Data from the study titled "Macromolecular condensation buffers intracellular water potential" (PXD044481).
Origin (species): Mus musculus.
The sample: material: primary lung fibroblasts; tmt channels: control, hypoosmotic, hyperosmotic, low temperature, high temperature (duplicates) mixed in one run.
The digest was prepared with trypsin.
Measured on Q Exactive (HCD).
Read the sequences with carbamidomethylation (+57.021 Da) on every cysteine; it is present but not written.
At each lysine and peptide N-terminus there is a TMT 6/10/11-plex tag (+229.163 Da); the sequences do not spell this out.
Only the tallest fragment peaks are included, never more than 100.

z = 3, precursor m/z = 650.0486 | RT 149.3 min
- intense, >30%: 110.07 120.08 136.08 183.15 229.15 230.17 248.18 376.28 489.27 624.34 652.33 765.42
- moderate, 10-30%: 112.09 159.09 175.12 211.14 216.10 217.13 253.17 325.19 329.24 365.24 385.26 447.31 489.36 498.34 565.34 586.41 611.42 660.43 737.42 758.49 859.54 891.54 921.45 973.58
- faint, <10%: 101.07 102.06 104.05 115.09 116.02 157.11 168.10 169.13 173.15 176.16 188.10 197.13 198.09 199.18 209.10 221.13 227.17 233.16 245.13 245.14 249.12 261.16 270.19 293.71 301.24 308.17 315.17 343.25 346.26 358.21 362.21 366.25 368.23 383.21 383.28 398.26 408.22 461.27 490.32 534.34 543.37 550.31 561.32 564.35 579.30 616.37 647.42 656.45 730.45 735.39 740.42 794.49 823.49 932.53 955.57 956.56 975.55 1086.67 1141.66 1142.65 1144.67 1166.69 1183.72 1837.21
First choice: VCYLPLNTFLLRPL
Assignment confidence: 0.99
Runners-up: n/a
Modifications: only the fixed ones
Molecular formula: C90[13C]4H151N20[15N]O21S
Calculated mass: 1947.1219 Da
Precursor mass error: +1.1 ppm
Bond coverage: 12 of 13
From protein: FERM, ARHGEF and pleckstrin domain-containing protein 1 (Farp1, F8VPU2)
Precursor neutral mass: 1947.124 Da
Specificity: one end was not made by the enzyme
Stretches of unproven order: P13-L14
Assignments: 112.09 [R-NH3 immonium], 120.08 [F immonium], 136.08 [Y immonium], 188.10 [int NT-CO], 198.09 [int NT-H2O], 199.18 [int LL-CO], 211.14 [y2-H2O+], 216.10 [int NT], 221.13 [int TF-CO], 227.17 [int LL], 229.15 [y2+], 230.17 [tag ion], 233.16 [int FL-CO], 249.12 [int TF], 261.16 [int FL], 270.19 [int LR], 301.24 [a1+], 325.19 [int PLN], 329.24 [b1+], 362.21 [int TFL], 368.23 [y3-NH3+], 383.28 [int LLR], 385.26 [y3+], 461.27 [a2+], 489.27 [b2+], 498.34 [y4+], 611.42 [y5+], 624.34 [a3+], 652.33 [b3+], 737.42 [a4+], 758.49 [y6+], 765.42 [b4+], 859.54 [y7+], 955.57 [y8-H2O+], 956.56 [y8-NH3+], 973.58 [y8+], 975.55 [b6+], 1086.67 [y9+], 1166.69 [y10-NH3+], 1183.72 [y10+]